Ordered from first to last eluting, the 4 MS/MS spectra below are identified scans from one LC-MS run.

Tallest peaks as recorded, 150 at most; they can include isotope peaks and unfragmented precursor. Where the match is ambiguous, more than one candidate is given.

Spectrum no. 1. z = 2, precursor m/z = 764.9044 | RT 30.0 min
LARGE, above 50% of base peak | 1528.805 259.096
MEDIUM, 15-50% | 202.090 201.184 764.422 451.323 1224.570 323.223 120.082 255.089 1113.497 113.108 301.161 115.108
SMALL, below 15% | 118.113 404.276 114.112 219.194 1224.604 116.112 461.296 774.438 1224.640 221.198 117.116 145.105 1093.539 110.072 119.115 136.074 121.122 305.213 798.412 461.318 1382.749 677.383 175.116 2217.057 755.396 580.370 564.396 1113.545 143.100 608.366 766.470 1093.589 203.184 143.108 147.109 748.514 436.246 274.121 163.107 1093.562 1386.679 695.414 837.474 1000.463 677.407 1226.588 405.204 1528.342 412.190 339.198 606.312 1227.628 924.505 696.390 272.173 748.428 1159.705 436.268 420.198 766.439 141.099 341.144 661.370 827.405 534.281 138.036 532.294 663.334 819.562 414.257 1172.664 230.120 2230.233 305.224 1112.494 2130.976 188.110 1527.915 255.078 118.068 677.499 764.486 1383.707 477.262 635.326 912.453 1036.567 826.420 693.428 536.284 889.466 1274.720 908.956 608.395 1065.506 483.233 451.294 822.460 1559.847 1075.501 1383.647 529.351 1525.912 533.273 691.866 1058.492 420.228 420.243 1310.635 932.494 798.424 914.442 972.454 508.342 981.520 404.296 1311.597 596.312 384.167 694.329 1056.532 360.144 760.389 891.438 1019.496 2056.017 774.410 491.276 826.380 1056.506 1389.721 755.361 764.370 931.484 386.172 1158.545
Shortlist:
  (+304.21)-MGFDNMLIQR 90%
Calculated mass: 1527.7845 Da
Marked peaks: tag reporter = 113.108; tag reporter = 114.112; tag reporter = 115.108; tag reporter = 116.112; tag reporter = 117.116; tag reporter = 118.113; tag reporter = 119.115; tag reporter = 121.122; y1 = 175.116; tag ion = 305.213; b1 = 436.246; y4 = 529.351; b4 = 755.361; y6 = 774.438; y7 = 889.466; b6 = 1000.463; y8-NH3 = 1019.496; y9 = 1093.539; b7 = 1113.545; precursor = 1528.805

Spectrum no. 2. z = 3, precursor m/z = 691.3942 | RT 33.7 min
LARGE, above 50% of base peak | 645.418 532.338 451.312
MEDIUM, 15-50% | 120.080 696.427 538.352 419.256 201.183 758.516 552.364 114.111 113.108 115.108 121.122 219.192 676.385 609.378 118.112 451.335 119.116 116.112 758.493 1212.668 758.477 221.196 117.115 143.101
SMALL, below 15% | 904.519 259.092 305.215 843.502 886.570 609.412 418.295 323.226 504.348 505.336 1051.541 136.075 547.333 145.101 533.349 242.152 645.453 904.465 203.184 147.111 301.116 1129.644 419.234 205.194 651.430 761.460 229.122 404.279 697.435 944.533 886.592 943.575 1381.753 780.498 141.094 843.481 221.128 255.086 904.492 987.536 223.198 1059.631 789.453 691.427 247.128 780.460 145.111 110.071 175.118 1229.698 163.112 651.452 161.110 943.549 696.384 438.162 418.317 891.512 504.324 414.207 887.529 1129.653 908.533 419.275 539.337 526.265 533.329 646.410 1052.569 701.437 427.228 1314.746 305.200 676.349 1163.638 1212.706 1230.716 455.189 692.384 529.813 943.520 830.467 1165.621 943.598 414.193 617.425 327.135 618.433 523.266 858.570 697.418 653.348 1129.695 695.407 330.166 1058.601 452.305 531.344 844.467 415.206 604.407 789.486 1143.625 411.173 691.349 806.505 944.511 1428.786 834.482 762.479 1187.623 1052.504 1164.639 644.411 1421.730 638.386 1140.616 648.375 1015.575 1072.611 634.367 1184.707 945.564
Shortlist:
  (+304.21)-LEEIDM(+15.99)LQEVTK(+304.21) 90%
Calculated mass: 2071.1332 Da
Protein: NADH dehydrogenase [ubiquinone] flavoprotein 1, mitochondrial (DS421_19g659390, A0A6B9VDM5)
Marked peaks: tag reporter = 113.108; tag reporter = 114.111; tag reporter = 115.108; tag reporter = 116.112; tag reporter = 117.115; tag reporter = 118.112; tag reporter = 119.116; tag reporter = 121.122; b1 = 418.295; y1 = 451.312; b2 = 547.333; y2 = 552.364; a3 = 648.375; y3 = 651.430; b3 = 676.385; y4 = 780.460; b4 = 789.453; y5-NH3 = 891.512; b5 = 904.492; y5 = 908.533; b6 = 1051.541; b9 = 1421.730
Probably co-isolated: (+304.21)-NLILQGDATFSASK(+304.21) [z=3] - b2 = 532.338; y2 = 538.352; b3 = 645.418; y5 = 843.481; y6 = 944.533; y7 = 1015.575; b8 = 1129.644; y9 = 1187.623

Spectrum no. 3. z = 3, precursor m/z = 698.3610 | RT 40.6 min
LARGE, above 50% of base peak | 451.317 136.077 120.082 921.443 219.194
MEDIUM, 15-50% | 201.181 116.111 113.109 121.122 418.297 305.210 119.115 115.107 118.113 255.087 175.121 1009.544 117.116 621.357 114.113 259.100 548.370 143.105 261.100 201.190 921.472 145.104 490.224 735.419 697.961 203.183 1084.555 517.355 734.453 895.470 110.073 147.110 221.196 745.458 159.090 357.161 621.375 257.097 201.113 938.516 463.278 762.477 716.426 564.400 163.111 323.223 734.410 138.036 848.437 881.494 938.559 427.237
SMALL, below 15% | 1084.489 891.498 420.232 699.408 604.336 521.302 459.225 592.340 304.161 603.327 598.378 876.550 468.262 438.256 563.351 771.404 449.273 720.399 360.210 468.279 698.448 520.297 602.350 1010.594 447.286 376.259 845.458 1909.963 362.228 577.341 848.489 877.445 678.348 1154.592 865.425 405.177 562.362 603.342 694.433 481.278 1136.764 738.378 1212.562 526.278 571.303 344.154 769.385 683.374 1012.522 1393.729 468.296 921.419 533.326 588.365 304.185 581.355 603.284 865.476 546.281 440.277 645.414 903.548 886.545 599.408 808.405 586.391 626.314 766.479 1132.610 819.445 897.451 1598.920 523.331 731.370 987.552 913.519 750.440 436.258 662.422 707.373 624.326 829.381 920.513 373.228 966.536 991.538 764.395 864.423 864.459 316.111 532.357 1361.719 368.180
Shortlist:
  (+304.21)-GTGTLFGAYGGGFLGEER 99%
Calculated mass: 2092.0532 Da
Marked peaks: tag reporter = 113.109; tag reporter = 114.113; tag reporter = 115.107; tag reporter = 116.111; tag reporter = 117.116; tag reporter = 118.113; tag reporter = 119.115; tag reporter = 121.122; Imm-Y = 136.077; y1 = 175.121; y2 = 304.161; tag ion = 305.210; internal-GEE = 316.111; b1 = 362.228; b2 = 463.278; y4 = 490.224; b3 = 520.297; b4-H2O = 603.342; b4 = 621.357; b5-H2O = 716.426; y8 = 864.423; b6 = 881.494; b7-H2O = 920.513; y9 = 921.443; b7 = 938.516; b8-H2O = 991.538; b8 = 1009.544; y10 = 1084.489; b9-H2O = 1154.592; y12 = 1212.562

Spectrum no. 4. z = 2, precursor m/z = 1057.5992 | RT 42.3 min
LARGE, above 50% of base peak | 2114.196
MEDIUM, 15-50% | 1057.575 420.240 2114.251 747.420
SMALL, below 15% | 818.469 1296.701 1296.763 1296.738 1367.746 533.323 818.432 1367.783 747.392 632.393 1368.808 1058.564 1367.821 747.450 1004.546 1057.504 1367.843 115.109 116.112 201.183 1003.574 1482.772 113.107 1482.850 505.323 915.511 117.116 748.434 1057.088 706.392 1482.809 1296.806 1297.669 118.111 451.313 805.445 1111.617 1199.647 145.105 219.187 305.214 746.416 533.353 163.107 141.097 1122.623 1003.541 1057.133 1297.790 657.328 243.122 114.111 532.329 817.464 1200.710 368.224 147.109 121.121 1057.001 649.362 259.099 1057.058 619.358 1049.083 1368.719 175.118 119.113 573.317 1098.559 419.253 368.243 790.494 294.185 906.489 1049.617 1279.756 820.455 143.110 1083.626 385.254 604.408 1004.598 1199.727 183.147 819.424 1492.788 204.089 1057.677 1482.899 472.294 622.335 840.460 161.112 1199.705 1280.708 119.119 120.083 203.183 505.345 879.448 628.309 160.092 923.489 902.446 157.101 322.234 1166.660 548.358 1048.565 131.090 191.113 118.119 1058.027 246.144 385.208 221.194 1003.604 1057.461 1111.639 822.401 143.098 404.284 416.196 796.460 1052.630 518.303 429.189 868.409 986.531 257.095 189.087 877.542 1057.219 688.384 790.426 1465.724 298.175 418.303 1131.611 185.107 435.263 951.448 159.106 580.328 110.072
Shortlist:
  (+304.21)-DIVDAPPVPSLSFSPLR 99%
Calculated mass: 2113.1726 Da
Protein: Probable glutamyl endopeptidase, chloroplastic (Ahy_A06g027117, A0A445CMP0)
Marked peaks: tag reporter = 113.107; tag reporter = 114.111; tag reporter = 115.109; tag reporter = 116.112; tag reporter = 117.116; tag reporter = 118.111; tag reporter = 118.119; tag reporter = 119.113; tag reporter = 119.119; tag reporter = 121.121; y1 = 175.118; internal-PSL = 298.175; tag ion = 305.214; y3-NH3 = 368.224; internal-PSLS = 385.208; y3 = 385.254; b1 = 420.240; y4 = 472.294; a2 = 505.323; b2 = 533.323; a3 = 604.408; y5 = 619.358; b3 = 632.393; y6-H2O = 688.384; y6 = 706.392; b4 = 747.420; b5 = 818.469; y8 = 906.489; b6 = 915.511; y9-NH3 = 986.531; y9 = 1003.541; precursor-NH3^2 = 1049.083; b8 = 1111.617; y12 = 1296.738; y13 = 1367.783; y14 = 1482.809; precursor = 2114.196

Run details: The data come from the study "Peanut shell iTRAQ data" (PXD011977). Sample: Arachis hypogaea. The sample: run type: fraction series; material: shell; extract: high-pH reversed-phase peptide fraction; itraq channels: mixed treatment conditions. Protease used: trypsin. Data acquired on TripleTOF 5600.